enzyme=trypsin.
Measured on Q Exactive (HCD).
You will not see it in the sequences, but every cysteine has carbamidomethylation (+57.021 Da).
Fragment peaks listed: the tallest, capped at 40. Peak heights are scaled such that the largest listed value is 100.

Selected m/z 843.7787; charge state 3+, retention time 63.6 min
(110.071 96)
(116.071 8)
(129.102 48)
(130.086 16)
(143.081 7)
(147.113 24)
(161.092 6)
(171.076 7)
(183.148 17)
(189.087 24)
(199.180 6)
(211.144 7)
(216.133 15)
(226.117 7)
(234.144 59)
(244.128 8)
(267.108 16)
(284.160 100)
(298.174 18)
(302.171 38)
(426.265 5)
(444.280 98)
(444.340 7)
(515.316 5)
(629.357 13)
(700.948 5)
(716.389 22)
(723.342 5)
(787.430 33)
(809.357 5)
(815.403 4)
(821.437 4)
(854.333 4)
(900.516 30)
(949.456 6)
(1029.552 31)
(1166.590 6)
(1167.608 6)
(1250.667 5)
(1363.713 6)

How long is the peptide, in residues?
The peptide has 24 residues.

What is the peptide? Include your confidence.
STLIDKYDLSNLHEIASGGAPLSK (confidence 99%)

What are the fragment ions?
mz,ion
284.160,b3-H2O+
444.280,y4+
110.071,immonium H
234.144,y2+
129.102,y1-H2O+
302.171,b3+
787.430,y9+
1029.552,y11+
900.516,y10+
147.113,y1+
189.087,b2+
716.389,y8+
298.174,internal PLS
183.148,internal PL-CO
130.086,y1-NH3+
267.108,internal HE
216.133,y2-H2O+
629.357,y7+
244.128,internal DK
171.076,b2-H2O+
226.117,internal GAP
211.144,internal PL
161.092,a2+
1363.713,b12+
515.316,y5+
426.265,y4-H2O+
821.437,b7+
815.403,b14++

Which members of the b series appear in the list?
b2, b3, b7, b12 and b14.